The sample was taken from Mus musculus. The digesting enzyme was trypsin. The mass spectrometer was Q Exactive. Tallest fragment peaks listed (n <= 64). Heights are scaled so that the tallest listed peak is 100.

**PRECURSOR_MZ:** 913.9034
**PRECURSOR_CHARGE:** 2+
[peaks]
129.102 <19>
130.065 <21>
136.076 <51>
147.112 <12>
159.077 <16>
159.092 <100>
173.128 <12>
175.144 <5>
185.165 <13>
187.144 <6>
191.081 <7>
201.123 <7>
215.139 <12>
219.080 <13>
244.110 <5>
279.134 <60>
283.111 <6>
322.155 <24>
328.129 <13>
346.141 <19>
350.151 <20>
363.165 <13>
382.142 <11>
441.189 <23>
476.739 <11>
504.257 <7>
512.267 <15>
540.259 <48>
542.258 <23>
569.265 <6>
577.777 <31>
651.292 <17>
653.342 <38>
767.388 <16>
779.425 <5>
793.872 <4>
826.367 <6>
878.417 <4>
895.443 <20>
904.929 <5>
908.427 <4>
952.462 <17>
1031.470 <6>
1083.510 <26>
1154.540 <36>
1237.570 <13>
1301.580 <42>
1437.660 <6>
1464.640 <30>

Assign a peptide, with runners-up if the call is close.
AMTHVINQGMAM[+15.9949]YWGT, probability 0.99

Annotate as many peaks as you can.
immonium W = 159.092, immonium Y = 136.076, b5 = 540.259, b12 = 1301.580, b6 = 653.342, b11 = 1154.540, b11++ = 577.777, b13 = 1464.640, b10 = 1083.510, internal YW-CO = 322.155, b4 = 441.189, b10++ = 542.258, internal YW = 350.151, b8 = 895.443, b12++ = 651.292, b9 = 952.462, y2-H2O = 159.077, b7 = 767.388, a5 = 512.267, internal AM[+15.9949] = 219.080, y3 = 363.165, internal AM[+15.9949]Y = 382.142, b9++ = 476.739, b11-NH3++ = 569.265, b8-NH3 = 878.417

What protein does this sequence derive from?
Voltage-gated potassium channel subunit beta-1 (Kcnab1, P63143), residues 206 to 221 (not unique: other genes encoding it, 1).

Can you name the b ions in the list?
b4, b5, b6, b7, b8, b9, b10, b11, b12 and b13.